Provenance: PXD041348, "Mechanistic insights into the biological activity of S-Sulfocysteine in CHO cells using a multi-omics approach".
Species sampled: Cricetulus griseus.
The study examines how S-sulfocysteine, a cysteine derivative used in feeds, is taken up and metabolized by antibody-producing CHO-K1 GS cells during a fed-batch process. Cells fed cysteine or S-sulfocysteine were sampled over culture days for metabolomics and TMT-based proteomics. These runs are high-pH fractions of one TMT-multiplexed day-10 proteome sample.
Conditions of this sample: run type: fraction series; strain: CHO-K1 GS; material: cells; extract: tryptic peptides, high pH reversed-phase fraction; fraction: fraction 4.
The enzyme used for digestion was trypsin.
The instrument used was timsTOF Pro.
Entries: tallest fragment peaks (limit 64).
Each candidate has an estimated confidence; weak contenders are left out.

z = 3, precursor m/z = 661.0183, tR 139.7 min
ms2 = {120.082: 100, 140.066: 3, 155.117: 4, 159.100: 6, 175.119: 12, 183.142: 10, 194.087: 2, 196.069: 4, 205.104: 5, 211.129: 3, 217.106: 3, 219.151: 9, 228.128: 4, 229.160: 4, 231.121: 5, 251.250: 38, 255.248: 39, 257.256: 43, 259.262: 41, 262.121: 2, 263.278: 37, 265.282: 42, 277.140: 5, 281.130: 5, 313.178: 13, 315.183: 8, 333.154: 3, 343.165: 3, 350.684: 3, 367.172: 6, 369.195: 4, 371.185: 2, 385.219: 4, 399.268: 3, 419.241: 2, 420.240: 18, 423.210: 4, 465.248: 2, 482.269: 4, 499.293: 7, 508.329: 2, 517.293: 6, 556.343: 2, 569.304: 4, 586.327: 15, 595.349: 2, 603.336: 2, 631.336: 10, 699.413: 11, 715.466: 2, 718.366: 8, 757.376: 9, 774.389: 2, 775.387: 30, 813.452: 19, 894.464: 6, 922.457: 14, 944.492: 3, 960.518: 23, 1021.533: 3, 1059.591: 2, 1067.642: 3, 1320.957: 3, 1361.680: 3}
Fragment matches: 120.082 [immonium F]; 175.119 [y1]; 385.219 [y3-NH3]; 420.240 [b1]; 482.269 [y4-NH3]; 499.293 [y4]; 517.293 [b2]; 569.304 [y5-NH3]; 586.327 [y5]; 603.336 [a3]; 631.336 [b3]; 699.413 [y6]; 718.366 [b4]; 757.376 [b5-H2O]; 775.387 [b5]; 813.452 [y7]; 894.464 [a6]; 922.457 [b6]; 960.518 [y8]; 1021.533 [b7]; 1059.591 [y9]
Plausible peptides:
#1 (+304.21)-DPNSGFVFNLSPLNR, 99%
PTMs: a TMTpro tag on the N-terminus
Precursor error: -3.0 ppm
Intensity explained: 44%
Cleavages seen: 12 of 14
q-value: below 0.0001
Neutral mass: 1980.033 Da
Residues whose order the peaks leave open: P12-N14